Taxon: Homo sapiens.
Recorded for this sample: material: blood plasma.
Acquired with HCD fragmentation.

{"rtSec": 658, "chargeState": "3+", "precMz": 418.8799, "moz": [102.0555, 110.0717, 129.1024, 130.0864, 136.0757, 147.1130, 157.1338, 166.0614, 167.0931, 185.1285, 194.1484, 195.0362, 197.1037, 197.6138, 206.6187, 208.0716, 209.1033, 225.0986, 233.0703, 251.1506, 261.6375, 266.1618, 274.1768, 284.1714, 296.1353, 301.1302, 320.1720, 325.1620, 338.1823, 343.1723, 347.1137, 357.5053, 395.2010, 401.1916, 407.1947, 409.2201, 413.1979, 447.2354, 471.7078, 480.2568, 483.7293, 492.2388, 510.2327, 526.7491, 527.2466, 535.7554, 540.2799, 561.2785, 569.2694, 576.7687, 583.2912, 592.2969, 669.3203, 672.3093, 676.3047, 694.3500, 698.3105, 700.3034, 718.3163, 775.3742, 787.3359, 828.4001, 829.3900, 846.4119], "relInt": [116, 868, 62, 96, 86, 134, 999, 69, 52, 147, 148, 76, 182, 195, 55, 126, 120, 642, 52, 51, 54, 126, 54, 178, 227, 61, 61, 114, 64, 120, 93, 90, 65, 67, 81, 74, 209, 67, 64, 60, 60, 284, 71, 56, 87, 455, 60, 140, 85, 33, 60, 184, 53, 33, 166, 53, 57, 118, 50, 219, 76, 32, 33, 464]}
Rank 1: ALSHAVN[Deamidated]NYHK [0.98]
Formula: C55H83N17O17; Precursor mass error: +2.1 ppm; Bonds covered: 10 of 10; Species: Homo sapiens; Measured neutral mass: 1253.618 Da; Order taken from the database: none
Peak identities: 147.1130 y1; 284.1714 y2; 447.2354 y3; 561.2785 y4; 676.3047 y5; 775.3742 y6; 846.4119 y7; 492.2388 y8++; 535.7554 y9++; 357.5053 y9+++; 592.2969 y10++; 395.2010 y10+++; 185.1285 b2; 409.2201 b4; 480.2568 b5; 694.3500 b7; 129.1024 y1-H2O; 130.0864 y1-NH3; 266.1618 y2-H2O; 829.3900 y7-NH3; 483.7293 y8-NH3++; 526.7491 y9-H2O++; 527.2466 y9-NH3++; 583.2912 y10-H2O++; 157.1338 a2; 197.1037 internal-SH-CO; 209.1033 internal-HA; 225.0986 internal-SH; 296.1353 internal-SHA; 301.1302 internal-YH; 320.1720 internal-LSH-H2O; 338.1823 internal-LSH; 110.0717 H immonium; 136.0757 Y immonium